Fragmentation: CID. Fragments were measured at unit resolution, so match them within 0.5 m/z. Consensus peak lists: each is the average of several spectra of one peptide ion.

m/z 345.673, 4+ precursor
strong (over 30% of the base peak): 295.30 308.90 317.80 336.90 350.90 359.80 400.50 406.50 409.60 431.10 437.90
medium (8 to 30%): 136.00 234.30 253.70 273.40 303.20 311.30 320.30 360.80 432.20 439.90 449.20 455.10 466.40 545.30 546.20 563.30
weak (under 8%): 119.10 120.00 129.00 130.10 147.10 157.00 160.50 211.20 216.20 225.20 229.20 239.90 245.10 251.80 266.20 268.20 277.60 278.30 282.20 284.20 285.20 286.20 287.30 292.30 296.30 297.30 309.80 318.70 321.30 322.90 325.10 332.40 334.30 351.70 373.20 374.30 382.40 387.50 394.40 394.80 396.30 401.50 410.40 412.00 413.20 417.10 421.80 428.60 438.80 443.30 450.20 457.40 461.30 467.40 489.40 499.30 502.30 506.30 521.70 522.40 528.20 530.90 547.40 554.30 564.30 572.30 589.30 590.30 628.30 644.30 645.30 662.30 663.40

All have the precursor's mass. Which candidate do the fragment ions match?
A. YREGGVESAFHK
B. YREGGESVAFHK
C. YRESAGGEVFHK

Option A.

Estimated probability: 99%
Fragment annotation: 136.00 (imm. Y), 147.10 (y1), 253.70 (b4^2), 273.40 (y7^3 or b5-H2O^2), 284.20 (y2), 295.30 (y5^2), 303.20 (b2-NH3), 311.30 (y9^3), 320.30 (b2), 359.80 (y6^2), 406.50 (y11^3), 409.60 (y7^2), 431.10 (y3), 437.90 (y8^2), 439.90 (b8^2), 449.20 (b3), 450.20 (b3 13C), 466.40 (y9^2 or b9-H2O^2), 502.30 (y4), 506.30 (b4), 545.30 (b5-H2O), 546.20 (b5-NH3), 563.30 (b5), 564.30 (b5 13C), 589.30 (y5), 590.30 (y5 13C), 662.30 (b6), 663.40 (b6 13C)